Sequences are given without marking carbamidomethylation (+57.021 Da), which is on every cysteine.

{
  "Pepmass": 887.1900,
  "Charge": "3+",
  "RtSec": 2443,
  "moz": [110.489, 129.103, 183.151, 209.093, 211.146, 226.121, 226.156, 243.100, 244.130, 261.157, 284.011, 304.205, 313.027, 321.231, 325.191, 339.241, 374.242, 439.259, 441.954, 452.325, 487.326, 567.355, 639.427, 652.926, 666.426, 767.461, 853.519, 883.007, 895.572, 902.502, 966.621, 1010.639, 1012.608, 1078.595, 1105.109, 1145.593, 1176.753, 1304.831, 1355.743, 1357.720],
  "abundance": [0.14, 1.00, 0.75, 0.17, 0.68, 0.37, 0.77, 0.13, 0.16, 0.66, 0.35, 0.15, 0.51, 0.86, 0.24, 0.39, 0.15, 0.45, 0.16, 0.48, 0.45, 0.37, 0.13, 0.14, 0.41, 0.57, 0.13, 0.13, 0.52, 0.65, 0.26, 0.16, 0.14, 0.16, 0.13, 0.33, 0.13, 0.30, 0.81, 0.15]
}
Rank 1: KPILDVTKPKLAPLNEGGTAELLNK
Reliability: almost certain
Modifications: none
Chemical formula: C120H207N31O36
Mass error: +6.1 ppm
Bonds covered: 13 of 24
Source protein: Leucine zipper transcription factor-like protein 1 (LZTFL1, Q9NQ48)
Residues: 128-152
Taxon: Homo sapiens
Peak annotations: [(261.16, "y2"), (374.24, "y3"), (487.33, "y4"), (902.50, "y9"), (1145.59, "y11"), (1355.74, "y13"), (883.01, "y17^2"), (226.16, "b2"), (339.24, "b3"), (452.33, "b4"), (567.36, "b5"), (666.43, "b6"), (767.46, "b7"), (895.57, "b8"), (1304.83, "b12"), (652.93, "b12^2"), (129.10, "y1-H2O"), (244.13, "y2-NH3"), (321.23, "b3-H2O"), (1078.60, "b21-NH3^2"), (183.15, "internal-PI-CO"), (211.15, "internal-PI"), (325.19, "internal-PLN"), (439.26, "internal-PILD")]

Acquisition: Derived from Homo sapiens. The proteins were cleaved with trypsin. The spectra were recorded with HCD fragmentation.